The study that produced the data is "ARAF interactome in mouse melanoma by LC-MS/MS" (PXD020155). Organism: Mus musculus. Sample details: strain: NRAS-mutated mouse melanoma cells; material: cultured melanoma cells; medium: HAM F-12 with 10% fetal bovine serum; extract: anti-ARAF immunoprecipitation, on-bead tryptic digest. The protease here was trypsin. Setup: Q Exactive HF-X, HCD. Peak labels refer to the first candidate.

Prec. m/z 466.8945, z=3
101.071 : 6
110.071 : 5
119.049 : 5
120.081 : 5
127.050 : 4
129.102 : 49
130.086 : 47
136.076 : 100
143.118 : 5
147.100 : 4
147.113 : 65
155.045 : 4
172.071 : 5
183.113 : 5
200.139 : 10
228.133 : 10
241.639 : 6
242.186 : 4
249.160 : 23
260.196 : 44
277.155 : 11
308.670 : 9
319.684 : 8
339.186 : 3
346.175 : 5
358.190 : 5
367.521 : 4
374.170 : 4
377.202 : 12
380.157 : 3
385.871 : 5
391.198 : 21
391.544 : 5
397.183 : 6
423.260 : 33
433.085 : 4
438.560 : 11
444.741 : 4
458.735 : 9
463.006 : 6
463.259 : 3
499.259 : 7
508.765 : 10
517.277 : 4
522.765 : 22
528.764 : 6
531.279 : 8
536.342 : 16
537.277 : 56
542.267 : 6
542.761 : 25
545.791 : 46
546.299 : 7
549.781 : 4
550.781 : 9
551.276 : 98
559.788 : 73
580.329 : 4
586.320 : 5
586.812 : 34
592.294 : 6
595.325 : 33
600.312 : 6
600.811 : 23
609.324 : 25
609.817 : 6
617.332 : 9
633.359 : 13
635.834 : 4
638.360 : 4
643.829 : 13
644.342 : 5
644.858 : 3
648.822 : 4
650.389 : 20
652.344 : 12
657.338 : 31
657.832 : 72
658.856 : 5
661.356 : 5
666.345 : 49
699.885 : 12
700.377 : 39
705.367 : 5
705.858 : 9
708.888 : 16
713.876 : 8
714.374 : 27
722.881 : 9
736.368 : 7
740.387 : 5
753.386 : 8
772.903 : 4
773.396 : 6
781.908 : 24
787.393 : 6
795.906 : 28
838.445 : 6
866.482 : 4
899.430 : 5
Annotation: y1 (147.11), y5 (638.36), y5++ (319.68), y6 (753.39), y6++ (377.20), y7 (866.48), y8++ (499.26), y9++ (549.78), b2 (172.07), y1-H2O (129.10), y1-NH3 (130.09), y6-NH3 (736.37), b2-NH3 (155.05), Imm-F (120.08)
Assignment: GNETMLDFRTSK
Estimated probability: 90%
Elemental formula: C58H95N17O21S | Calculated monoisotopic mass: 1397.6609 Da | Precursor error: +0.5 ppm | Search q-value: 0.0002 | Protein's organism: Mus musculus | Measured neutral mass: 1397.662 Da | Residues the ladder does not order: G1-N2, F8-S11